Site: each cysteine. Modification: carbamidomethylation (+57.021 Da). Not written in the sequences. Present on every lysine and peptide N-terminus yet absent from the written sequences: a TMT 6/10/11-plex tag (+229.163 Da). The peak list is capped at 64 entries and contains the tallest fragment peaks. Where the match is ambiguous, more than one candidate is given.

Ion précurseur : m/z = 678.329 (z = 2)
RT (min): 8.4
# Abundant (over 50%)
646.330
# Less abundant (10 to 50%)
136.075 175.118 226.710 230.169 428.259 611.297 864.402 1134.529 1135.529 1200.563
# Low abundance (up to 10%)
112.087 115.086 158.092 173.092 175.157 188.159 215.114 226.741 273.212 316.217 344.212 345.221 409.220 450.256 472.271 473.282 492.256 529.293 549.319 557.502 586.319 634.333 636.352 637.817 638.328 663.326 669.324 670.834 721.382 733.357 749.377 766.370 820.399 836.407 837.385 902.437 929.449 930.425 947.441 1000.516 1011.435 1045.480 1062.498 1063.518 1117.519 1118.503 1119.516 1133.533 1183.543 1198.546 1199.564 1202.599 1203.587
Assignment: NQGGYDM[Oxidation]LGR
Probability: 99%
Other contenders: n/a
Formula: C53[13C]4H91N16[15N]O19S; Monoisotopic mass: 1354.6502 Da; Intensity explained: 56%; Backbone bonds with an ion: 8 of 9; Order not fixed by the main ion series: L8-G9
Ions assigned: 175.118 y1, 345.221 y3, 492.256 y4, 344.212 b1, 472.271 b2, 529.293 b3, 586.319 b4, 749.377 b5, 864.402 b6, 1011.435 b7, 158.092 y1-NH3, 215.114 y2-NH3, 428.259 y4-CH4SO, 820.399 y8-CH4SO, 947.441 b7-CH4SO, 316.217 a1, 721.382 a5, 836.407 a6, 646.330 precursor-CH4SO 2+, 669.324 precursor-H2O 2+, 112.087 imm(R-NH3), 136.075 imm(Y), 230.169 tag ion

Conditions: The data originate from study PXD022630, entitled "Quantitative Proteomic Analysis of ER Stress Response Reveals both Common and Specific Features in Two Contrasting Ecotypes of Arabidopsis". Species sampled: Arabidopsis thaliana. Recorded for this sample: material: whole seedlings. Protease for the digest: trypsin. Recorded with HCD fragmentation (instrument: Q Exactive).